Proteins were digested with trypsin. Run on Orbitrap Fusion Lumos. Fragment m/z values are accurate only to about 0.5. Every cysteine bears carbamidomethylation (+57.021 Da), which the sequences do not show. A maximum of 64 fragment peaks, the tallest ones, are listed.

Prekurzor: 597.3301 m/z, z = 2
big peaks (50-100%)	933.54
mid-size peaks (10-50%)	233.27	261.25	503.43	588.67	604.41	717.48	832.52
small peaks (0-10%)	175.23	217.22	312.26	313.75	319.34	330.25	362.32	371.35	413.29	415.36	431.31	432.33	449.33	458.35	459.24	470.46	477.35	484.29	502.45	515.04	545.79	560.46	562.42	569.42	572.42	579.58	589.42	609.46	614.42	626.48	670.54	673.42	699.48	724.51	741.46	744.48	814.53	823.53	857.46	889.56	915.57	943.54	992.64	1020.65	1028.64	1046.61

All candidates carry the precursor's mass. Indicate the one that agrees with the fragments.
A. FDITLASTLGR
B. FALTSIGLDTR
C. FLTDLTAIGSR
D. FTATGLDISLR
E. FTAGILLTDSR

Option C.

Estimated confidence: 99%
Annotated peaks: y1 = 175.23, a2 = 233.27, b2 = 261.25, y3 = 319.34, b3 = 362.32, y4 = 432.33, y9-H2O^2+ = 458.35, b4 = 477.35, y5 = 503.43, y10-H2O^2+ = 515.04, prec-H2O^2+ = 588.67, y6 = 604.41, y7 = 717.48, y8 = 832.52, y9-H2O = 915.57, y9 = 933.54, y10 = 1046.61